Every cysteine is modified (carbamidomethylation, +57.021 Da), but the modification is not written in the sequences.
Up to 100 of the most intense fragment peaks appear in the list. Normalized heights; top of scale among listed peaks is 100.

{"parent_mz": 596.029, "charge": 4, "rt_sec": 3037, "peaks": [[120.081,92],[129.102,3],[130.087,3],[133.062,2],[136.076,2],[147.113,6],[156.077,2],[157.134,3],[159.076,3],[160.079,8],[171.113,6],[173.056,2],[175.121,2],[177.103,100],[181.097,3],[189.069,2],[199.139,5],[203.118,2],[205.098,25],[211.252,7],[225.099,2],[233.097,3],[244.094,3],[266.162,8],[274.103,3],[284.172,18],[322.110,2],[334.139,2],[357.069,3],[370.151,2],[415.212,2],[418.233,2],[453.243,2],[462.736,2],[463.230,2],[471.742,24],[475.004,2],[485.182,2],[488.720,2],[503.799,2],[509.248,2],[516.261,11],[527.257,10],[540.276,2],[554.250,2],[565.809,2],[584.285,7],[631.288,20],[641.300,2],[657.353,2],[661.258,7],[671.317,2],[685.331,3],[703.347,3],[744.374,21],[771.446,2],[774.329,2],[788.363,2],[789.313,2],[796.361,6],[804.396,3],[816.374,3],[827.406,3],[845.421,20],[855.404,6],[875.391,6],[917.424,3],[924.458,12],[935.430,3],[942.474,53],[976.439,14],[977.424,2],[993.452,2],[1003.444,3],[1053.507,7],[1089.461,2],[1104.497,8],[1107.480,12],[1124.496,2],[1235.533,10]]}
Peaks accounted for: 147.11 is y1 +K, 284.17 is y2 +H, 415.21 is y3 +M, 516.26 is y4 +T, 631.29 is y5 +D, 744.37 is y6 +L, 845.42 is y7 +T, 942.47 is y8 +P, 471.74 is y8 2+, 205.10 is b2 +GF, 129.10 is y1-H2O, 130.09 is y1-NH3, 266.16 is y2-H2O, 827.41 is y7-H2O, 924.46 is y8-H2O, 462.74 is y8-H2O 2+, 463.23 is y8-NH3 2+, 1053.51 is y9-NH3, 527.26 is y9-NH3 2+, 177.10 is a2, 159.08 is internal-TG, 173.06 is internal-GD, 225.10 is internal-HS, 233.10 is internal-MT, 244.09 is internal-DQ, 274.10 is internal-TGD, 485.18 is internal-DTMH, 120.08 is Imm-F, 136.08 is Imm-Y
Best candidate: GFMTTIHSYTGDQPTLDTMHK
ID confidence: secure, 99%
Also possible: none in contention
Modified residues: none
Molecular formula: C103H157N27O34S2
Calculated mass: 2380.0828 Da
Bonds covered: 9 of 20
Organism: Brucella abortus
Precursor neutral mass: 2380.087 Da

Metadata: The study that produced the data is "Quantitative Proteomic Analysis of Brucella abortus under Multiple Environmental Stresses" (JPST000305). Organism: Brucella abortus. Recorded for this sample: strain: 104-M; material: cells. The proteins underwent trypsin digestion. Spectrometer: Q Exactive.